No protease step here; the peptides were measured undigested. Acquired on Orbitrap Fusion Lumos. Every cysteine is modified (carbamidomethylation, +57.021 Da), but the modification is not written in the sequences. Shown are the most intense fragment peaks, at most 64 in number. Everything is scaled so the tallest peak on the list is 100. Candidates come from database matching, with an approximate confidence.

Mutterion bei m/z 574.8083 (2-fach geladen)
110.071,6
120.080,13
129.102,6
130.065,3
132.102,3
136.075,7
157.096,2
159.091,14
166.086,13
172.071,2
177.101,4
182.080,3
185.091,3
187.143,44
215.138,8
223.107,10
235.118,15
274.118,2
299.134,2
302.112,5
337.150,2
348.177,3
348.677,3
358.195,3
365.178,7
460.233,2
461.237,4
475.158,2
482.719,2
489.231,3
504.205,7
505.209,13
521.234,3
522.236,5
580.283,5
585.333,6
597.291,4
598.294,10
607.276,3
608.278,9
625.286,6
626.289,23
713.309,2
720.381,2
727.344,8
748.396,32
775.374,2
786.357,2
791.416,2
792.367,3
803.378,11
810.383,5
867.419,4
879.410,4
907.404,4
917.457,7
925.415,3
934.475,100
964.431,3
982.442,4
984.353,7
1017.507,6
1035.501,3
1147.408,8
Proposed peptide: TLWYRAPEL (60%); alternatively TLWYRAPEI (40%)
Leucine and isoleucine cannot be told apart here.
Interpreted peaks for the first candidate: 132.10 -> y1 | 136.08 -> Imm-Y | 159.09 -> Imm-W | 187.14 -> a2 | 215.14 -> b2 | 358.20 -> y3 | 585.33 -> y5 | 720.38 -> b5 | 748.40 -> y6 | 791.42 -> b6 | 934.48 -> y7 | 1017.51 -> b8